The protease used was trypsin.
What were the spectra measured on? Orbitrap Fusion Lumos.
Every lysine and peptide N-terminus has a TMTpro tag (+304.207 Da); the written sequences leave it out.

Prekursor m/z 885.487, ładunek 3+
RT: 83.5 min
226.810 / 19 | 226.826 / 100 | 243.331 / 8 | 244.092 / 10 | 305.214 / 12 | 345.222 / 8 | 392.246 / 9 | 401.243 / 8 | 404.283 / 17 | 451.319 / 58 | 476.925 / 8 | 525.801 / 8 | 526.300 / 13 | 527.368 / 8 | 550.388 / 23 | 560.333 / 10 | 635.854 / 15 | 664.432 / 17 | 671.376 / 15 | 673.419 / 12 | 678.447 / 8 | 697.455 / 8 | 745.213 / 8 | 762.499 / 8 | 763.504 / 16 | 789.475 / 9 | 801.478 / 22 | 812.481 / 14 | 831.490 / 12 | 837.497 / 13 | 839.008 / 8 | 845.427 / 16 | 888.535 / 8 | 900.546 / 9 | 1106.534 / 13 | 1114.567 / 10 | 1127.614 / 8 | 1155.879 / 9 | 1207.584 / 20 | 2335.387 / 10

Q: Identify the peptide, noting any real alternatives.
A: SPALQVQNQAWSEVDFVK
Probability correct: 99%
Also possible: nothing close

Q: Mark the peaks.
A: 305.214 cleaved tag; 392.246 b1; 451.319 y1; 550.388 y2; 560.333 b3; 673.419 b4; 697.455 y3; 801.478 b5; 812.481 y4; 900.546 b6; 1127.614 y7
Probable second peptide in the scan: VLFVNEDTEVTNFGEHLAYR [z=3] - 664.432 b3; 763.504 b4; 845.427 y7; 1106.534 y9; 1207.584 y10